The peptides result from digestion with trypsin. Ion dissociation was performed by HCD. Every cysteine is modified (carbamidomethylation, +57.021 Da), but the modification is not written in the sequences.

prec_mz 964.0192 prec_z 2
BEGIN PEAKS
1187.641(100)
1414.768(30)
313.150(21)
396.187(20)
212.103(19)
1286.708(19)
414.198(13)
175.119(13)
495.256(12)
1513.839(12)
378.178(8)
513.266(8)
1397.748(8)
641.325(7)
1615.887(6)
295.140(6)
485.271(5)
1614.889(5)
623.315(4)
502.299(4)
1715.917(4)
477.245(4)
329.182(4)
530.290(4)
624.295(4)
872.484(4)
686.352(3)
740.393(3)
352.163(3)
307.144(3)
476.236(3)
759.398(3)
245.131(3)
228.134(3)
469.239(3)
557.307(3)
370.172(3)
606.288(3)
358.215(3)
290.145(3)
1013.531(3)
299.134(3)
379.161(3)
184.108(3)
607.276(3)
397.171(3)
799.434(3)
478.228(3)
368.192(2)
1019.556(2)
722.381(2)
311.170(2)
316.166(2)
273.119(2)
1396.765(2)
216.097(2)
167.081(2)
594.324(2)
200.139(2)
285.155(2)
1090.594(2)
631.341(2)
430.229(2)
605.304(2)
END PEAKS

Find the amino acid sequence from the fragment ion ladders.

Neutral mass 1926.024 Da (precursor m/z 964.0192, 2+).

y ions in order from the C-terminus, measured from water plus a proton (19.018):
y1 175.119: +156.101 = R
y2 290.145: +115.026 = D
y4 502.299: +212.154 = perhaps L/I + V (order unknown)
y5 631.341: +129.042 = E
y6 759.398: +128.057 = Q
y7 872.484: +113.086 = L/I
y8 1019.556: +147.072 = F
y9 1090.594: +71.038 = A
y10 1187.641: +97.047 = P
y11 1286.708: +99.067 = V
y12 1414.768: +128.060 = Q
y13 1513.839: +99.071 = V
y14 1614.889: +101.050 = T
y15 1715.917: +101.028 = T
Last y -> MH+ (whole peptide): 211.11 = perhaps N + P (order unknown)

For the b series, read from the N-terminus and start from a proton (1.007):
b2 212.103: +211.096 = perhaps N + P (order unknown)
b3 313.150: +101.047 = T
b4 414.198: +101.048 = T
b5 513.266: +99.068 = V
b6 641.325: +128.059 = Q
b7 740.393: +99.068 = V

What the steps support is {211.096}TTVQVPAFLQE{212.154}DR; they leave the rest open. Leu and Ile weigh the same, so both are written L.

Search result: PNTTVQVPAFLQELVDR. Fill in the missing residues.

211.096: PN, 211.096 by calculation
212.154: LV, 212.152 by calculation
Calculated mass 1926.021 Da; observed 1926.024 Da.

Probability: 0.99
Annotation:
y1	175.119
a2	184.108
internal-VQ-CO	200.139
b2	212.103
internal-NT	216.097
internal-VQ	228.134
y2-NH3	273.119
a3	285.155
y2	290.145
b3-H2O	295.140
internal-TVQ-H2O	311.170
b3	313.150
internal-PAF	316.166
internal-TVQ	329.182
b4-H2O	396.187
b4-NH3	397.171
b4	414.198
internal-TTVQ	430.229
y4-NH3	485.271
b5-H2O	495.256
y4	502.299
b5	513.266
internal-PAFLQ	557.307
y10++	594.324
b6-H2O	623.315
b6-NH3	624.295
y5	631.341
b6	641.325
internal-PAFLQE	686.352
b7-H2O	722.381
b7	740.393
y6	759.398
y14-NH3++	799.434
y7	872.484
y8	1019.556
y9	1090.594
y10	1187.641
y11	1286.708
y12-H2O	1396.765
y12-NH3	1397.748
y12	1414.768
y13	1513.839
y14	1614.889
y14 iso1	1615.887
y15	1715.917